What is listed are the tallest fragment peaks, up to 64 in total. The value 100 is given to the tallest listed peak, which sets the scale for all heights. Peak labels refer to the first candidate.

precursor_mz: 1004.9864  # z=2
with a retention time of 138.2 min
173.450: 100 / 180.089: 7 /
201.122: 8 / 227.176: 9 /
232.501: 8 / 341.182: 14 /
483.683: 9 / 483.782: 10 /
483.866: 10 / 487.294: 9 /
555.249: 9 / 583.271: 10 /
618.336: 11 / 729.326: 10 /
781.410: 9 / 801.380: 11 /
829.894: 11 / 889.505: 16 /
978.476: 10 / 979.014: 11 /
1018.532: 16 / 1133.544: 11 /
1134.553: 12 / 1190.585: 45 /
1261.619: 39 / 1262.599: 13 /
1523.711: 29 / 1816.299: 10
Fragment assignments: y4 (487.294); y5 (618.336); y8 (889.505); y9 (1018.532); y10 (1133.544); y11 (1190.585); y12 (1261.619); y14 (1523.711); b6-H2O (583.271); b8-H2O (801.380); int. SI (201.122); y10 isotope (1134.553)
What it could be:
* ESGLVDFAGDEASIMAQIR	90%
Modifications: none | Error: +0.5 ppm | Matched intensity: 46% | Backbone bonds with an ion: 8 of 18 | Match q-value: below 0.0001 | Species: Enterocloster citroniae | Precursor neutral mass: 2007.958 Da | Order taken from the database: E1-V5, D6-F7, A12-I14, A16-R19

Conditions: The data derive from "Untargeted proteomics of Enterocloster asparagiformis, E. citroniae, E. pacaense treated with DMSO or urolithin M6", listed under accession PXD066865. Recorded for this sample: material: cell lysate; treatment: vehicle (DMSO); time: 4 h. The protease used was trypsin. The mass spectrometer used for acquisition was Orbitrap Fusion.